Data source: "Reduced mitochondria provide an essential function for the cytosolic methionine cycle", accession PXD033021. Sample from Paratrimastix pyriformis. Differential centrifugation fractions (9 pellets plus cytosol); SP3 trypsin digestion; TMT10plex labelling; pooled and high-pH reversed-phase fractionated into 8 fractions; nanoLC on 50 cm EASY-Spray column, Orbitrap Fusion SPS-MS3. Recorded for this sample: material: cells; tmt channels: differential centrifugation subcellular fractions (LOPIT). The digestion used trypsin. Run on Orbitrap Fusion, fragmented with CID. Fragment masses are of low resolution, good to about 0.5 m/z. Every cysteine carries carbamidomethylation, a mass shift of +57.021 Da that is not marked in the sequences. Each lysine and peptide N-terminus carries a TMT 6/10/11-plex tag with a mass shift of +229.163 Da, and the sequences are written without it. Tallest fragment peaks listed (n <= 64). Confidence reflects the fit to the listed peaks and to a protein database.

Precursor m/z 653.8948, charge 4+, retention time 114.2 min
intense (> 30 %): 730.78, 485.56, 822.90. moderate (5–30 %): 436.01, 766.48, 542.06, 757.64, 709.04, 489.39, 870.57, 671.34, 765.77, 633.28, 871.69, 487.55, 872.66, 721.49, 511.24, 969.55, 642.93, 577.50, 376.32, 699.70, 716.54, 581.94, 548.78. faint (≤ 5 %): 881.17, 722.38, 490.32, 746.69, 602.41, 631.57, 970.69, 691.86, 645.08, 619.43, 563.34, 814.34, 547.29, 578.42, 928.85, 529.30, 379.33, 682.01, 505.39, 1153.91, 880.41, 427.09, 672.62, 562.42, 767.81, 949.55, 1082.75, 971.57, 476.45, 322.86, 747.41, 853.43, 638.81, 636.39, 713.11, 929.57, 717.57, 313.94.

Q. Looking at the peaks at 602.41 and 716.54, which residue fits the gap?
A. Spacing 114.13 -> asparagine (N), residue mass 114.04.

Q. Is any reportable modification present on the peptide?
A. No, nothing to report.

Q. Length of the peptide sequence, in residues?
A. 20 amino acid residues.

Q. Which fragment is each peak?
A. 376.32: y1, 436.01: b6++, 485.56: b7++, 487.55: y11+++, 489.39: y2, 490.32: y2 isotope, 529.30: b3-H2O, 542.06: b8++, 547.29: b3, 602.41: y3, 631.57: y9++, 633.28: b16+++, 671.34: b17+++, 682.01: y10++, 709.04: b18+++, 716.54: y4, 717.57: y4 isotope, 721.49: y11-H2O++, 730.78: y11++, 765.77: y12++, 822.90: y13++, 870.57: b6, 871.69: b6 isotope, 928.85: y15++, 969.55: b7, 970.69: b7 isotope, 1082.75: b8

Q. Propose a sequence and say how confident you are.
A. DTTPLLVLAPTHTAVHNILK (prob. 99%)

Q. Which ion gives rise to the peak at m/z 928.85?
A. The m/z 928.85 peak is y15++, meaning the last 15 residues (LVLAPTHTAVHNILK), charge 2+.

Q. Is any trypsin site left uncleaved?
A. None.